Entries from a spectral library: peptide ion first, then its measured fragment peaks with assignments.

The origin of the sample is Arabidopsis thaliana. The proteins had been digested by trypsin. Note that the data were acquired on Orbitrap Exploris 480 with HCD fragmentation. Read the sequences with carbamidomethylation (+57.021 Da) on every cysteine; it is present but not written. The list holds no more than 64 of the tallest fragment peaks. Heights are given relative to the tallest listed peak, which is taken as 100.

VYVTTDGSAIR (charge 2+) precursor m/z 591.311
    120.078;15
    123.962;8
    129.053;13
    129.100;28
    131.068;14
    136.074;80 imm. Y
    143.116;23
    147.110;19
    149.079;12
    171.111;24
    175.117;30 y1
    187.069;10
    201.085;12
    201.122;9 internal VT
    204.131;8
    221.082;9
    225.039;10
    226.116;10
    235.141;100 a2
    263.134;85 b2
    272.167;24
    273.130;10
    300.151;12
    423.246;11
    452.223;36
    495.227;12
    503.287;50 y5
    586.319;23
    618.313;21 y6
    619.870;11
    666.358;9
    701.391;15
    719.357;37 y7
    734.394;25
    820.404;100 y8
    881.467;13
    919.473;90 y9
    969.590;10
    1010.509;17
Certainty: confident

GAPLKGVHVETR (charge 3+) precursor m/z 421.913
    120.079;21
    129.065;16 b2
    129.100;100
    136.314;7
    173.126;17
    175.117;26 y1
    183.147;34
    194.041;7
    210.863;6
    211.140;6
    249.120;9
    257.191;6
    276.163;19 y2
    321.167;9 y5++
    379.219;20 y10+++
    399.211;13 y7++
    402.242;11
    403.243;12
    405.200;9 y3
    463.258;40 y8++
    504.271;24 y4
    511.249;21
    519.795;32 y9++
    520.303;14
    552.785;8
    566.785;11
    568.320;8 y10++
    575.294;42
    617.296;7
    633.319;11
    641.328;19 y5
    665.316;13
    706.308;12
    727.355;9
    797.416;29 y7
    874.426;10
    1021.499;12
Certainty: confident